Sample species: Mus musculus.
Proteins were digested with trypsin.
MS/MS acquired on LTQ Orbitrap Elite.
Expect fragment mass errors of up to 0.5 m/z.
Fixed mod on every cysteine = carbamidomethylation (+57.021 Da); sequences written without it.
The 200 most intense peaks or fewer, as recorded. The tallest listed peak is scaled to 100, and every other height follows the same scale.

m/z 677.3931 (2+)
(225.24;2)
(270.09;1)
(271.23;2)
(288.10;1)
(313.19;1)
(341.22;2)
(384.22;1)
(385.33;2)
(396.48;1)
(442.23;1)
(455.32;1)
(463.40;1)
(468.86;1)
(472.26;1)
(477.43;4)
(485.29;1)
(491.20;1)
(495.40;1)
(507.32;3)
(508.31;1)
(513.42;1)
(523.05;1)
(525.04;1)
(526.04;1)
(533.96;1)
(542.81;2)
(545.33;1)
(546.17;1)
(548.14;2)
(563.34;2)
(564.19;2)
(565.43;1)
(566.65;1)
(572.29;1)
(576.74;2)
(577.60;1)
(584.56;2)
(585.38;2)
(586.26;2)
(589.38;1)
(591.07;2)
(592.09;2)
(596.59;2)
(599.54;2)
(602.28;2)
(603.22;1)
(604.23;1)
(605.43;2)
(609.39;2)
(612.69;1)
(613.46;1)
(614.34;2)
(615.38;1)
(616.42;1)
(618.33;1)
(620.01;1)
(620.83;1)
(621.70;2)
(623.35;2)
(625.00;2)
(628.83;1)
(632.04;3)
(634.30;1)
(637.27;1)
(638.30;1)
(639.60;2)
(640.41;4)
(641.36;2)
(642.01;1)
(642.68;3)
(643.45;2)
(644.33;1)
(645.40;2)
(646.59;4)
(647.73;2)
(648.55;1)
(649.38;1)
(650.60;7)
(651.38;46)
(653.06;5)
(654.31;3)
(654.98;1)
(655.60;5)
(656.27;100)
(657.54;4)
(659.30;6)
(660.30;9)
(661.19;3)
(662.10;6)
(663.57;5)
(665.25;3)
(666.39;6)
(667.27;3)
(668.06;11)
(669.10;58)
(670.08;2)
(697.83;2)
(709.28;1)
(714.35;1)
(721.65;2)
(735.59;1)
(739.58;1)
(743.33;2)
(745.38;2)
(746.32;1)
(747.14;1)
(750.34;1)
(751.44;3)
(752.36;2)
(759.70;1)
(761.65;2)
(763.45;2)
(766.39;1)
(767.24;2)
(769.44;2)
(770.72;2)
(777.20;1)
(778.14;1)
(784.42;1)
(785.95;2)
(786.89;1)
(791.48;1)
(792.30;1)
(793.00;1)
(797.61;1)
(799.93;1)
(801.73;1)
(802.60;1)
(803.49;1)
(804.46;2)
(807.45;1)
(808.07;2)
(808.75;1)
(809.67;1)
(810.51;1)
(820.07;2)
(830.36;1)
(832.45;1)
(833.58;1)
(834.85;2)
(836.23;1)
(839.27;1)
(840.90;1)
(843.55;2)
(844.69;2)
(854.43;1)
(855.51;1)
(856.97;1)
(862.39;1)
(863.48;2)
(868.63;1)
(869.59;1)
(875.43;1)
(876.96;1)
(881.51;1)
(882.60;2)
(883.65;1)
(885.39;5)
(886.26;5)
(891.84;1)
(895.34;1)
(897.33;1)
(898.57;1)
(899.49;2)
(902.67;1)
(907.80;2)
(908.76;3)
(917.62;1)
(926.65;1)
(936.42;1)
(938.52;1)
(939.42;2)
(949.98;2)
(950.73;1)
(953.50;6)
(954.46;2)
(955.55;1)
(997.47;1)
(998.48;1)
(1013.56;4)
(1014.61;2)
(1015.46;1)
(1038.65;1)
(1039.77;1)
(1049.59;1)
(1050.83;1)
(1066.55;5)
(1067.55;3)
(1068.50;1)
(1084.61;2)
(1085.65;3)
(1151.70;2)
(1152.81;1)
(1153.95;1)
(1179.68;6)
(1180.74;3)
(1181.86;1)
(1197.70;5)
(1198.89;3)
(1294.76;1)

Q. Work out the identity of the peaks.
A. y9++ (507.32) | y11++ (599.54) | b6 (609.39) | parent-H2O++ (668.06) | b7-H2O (751.44) | b7 (769.44) | b8 (882.60) | b8 iso1 (883.65) | b9 (953.50) | b9 iso1 (954.46) | y9 (1013.56) | y9 iso1 (1014.61) | b10 (1066.55) | y10 (1084.61) | b11 (1179.68) | y11 (1197.70) | y11 iso1 (1198.89)

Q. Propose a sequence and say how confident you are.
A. RLAPGNCLAILR, secure

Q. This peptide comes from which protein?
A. Kelch-like protein 41 (Klhl41, A2AUC9), residues 129 to 140.

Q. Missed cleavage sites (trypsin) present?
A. 1, on the C-terminal side of R1.

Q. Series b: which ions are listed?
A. b6, b7, b8, b9, b10 and b11.